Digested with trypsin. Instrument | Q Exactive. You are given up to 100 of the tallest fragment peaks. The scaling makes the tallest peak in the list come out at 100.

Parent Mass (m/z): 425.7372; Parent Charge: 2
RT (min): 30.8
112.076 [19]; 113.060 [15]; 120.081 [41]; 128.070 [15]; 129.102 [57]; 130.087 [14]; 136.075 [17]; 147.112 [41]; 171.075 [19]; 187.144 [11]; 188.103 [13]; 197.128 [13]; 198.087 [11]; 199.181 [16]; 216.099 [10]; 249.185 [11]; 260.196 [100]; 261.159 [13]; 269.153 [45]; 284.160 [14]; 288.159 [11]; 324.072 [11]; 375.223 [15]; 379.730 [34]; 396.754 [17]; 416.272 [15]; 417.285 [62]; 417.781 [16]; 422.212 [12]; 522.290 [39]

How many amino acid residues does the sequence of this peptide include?
Length: 7 residues.

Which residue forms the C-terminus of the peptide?
Lysine, written K.

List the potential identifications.
NTIFDIK
Estimated probability: 99%

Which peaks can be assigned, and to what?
{"120.081": "immonium F", "129.102": "y1-H2O", "130.087": "y1-NH3", "147.112": "y1", "188.103": "a2", "198.087": "b2-H2O", "216.099": "b2", "260.196": "y2", "375.223": "y3", "522.290": "y4"}

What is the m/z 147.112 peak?
At m/z 147.112: y1, corresponding to the last residue (K), charge 1+.

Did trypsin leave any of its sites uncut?
No missed sites.

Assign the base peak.
Assignment for m/z 260.196: y2, i.e. the last 2 residues (IK), charge 1+.